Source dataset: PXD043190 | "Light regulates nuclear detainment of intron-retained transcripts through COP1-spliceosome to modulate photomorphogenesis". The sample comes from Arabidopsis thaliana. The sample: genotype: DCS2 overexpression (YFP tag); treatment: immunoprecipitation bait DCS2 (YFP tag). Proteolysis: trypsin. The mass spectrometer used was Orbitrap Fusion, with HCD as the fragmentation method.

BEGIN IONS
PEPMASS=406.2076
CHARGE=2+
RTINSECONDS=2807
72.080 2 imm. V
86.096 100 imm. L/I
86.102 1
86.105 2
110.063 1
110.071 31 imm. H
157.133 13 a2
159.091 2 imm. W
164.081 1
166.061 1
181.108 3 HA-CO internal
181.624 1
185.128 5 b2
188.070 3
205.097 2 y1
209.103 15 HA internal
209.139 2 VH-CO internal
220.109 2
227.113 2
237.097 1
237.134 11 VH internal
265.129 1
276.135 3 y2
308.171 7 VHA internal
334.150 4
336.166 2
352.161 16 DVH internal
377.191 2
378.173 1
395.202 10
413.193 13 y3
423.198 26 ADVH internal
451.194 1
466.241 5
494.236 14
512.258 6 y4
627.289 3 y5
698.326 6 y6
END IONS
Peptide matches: {"IADVHAW": "fairly confident, 95%"}
PTMs: none | Molecular formula: C38H54N10O10 | Theoretical neutral mass: 810.4024 Da | Precursor mass error: -2.2 ppm | Share of listed intensity explained: 82% | Bond coverage: 6 of 6 | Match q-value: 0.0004 | Measured neutral mass: 810.401 Da | Cleavage: one end was not made by the enzyme | Order taken from the database: none